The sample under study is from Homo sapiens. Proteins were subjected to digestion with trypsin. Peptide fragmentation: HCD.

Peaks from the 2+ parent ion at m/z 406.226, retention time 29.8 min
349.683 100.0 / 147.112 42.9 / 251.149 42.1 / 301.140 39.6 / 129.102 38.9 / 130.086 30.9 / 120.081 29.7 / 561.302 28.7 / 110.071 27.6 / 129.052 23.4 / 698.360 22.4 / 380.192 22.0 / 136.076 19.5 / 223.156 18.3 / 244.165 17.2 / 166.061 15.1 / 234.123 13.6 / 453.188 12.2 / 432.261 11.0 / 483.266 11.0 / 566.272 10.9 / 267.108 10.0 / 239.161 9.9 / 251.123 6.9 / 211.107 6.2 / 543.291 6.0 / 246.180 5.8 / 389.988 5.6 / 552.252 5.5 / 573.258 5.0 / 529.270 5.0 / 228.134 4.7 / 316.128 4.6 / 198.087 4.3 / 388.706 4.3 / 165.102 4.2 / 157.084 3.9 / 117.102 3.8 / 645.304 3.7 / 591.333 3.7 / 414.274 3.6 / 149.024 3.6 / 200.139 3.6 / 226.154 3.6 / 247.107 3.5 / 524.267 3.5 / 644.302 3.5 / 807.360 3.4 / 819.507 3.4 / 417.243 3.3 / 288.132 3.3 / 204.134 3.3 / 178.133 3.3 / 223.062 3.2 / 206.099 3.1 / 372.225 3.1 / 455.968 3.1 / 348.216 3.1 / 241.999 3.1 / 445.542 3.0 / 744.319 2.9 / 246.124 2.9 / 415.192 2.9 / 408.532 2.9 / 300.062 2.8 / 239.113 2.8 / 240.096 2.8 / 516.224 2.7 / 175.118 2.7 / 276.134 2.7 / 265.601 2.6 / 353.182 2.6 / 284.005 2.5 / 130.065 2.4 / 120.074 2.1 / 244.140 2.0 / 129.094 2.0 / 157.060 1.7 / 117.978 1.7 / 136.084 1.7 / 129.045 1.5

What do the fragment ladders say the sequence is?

Precursor: m/z 406.226; charge: 2+; neutral mass: 810.437 Da.

y ladder (C-terminus first), start = water + proton (19.018):
y1 147.112: +128.094 = K
y2 246.180: +99.068 = V
y3 432.261: +186.081 = W
y4 561.302: +129.041 = E
y5 698.360: +137.058 = H
Delta mass, final y ion to intact peptide (MH+): 113.08 = L/I

b-ion ladder, read starting at the N-terminus, from a single proton (1.007):
b2 251.149: +250.142 = a gap that fits H + L/I (order open)
b3 380.192: +129.043 = E
b4 566.272: +186.080 = W
Taking water and the last b ion from MH+ leaves 227.16 = a gap that fits K + V (order open)

LHEWVK, calculated mass 810.439 Da, is the peptide that was matched. The ladders do not distinguish L from I.

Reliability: 0.99
Fragment assignments:
m/z 147.112: y1
m/z 246.180: y2
m/z 432.261: y3
m/z 561.302: y4
m/z 698.360: y5
m/z 349.683: y5(2+)
m/z 251.149: b2
m/z 380.192: b3
m/z 566.272: b4
m/z 129.102: y1-H2O
m/z 130.086: y1-NH3
m/z 543.291: y4-H2O
m/z 223.156: a2
m/z 239.113: HE-CO internal
m/z 267.108: HE internal
m/z 288.132: EW-CO internal
m/z 316.128: EW internal
m/z 453.188: HEW internal
m/z 552.252: HEWV internal
m/z 110.071: immonium H